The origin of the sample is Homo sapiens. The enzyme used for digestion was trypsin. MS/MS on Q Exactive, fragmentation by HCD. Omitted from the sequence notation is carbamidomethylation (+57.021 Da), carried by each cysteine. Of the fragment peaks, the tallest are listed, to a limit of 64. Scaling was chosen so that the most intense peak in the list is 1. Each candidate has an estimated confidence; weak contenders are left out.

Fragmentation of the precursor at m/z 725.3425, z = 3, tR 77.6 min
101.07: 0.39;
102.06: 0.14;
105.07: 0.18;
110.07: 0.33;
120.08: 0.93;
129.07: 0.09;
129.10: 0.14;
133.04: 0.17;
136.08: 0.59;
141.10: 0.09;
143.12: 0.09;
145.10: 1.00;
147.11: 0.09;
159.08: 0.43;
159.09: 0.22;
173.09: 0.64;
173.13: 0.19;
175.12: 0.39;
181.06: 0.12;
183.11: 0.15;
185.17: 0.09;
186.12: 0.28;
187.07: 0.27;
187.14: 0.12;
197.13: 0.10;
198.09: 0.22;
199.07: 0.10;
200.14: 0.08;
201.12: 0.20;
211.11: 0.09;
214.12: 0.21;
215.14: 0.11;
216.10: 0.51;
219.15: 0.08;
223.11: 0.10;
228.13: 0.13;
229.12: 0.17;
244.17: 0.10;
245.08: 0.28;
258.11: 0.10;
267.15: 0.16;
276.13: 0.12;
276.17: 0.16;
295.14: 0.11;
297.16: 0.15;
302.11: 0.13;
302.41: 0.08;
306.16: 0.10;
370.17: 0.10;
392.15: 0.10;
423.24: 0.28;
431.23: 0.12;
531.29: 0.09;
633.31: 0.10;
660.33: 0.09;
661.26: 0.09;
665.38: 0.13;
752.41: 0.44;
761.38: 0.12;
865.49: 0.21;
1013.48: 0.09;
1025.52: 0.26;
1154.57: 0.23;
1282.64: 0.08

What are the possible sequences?
1) TASQLDEFQECLSK[+114.0429]FTR (firm, 99%)

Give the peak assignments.
101.07 Q immonium, 102.06 E immonium, 120.08 F immonium, 133.04 C(cam) immonium, 145.10 a2, 173.09 b2, 175.12 y1, 276.17 y2, 370.17 b4-H2O, 392.15 internal DEF, 423.24 y3, 665.38 y4, 752.41 y5, 865.49 y6, 1025.52 y7, 1154.57 y8

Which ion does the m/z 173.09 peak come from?
Identity of m/z 173.09: b2 - the first 2 residues (TA), charge 1+.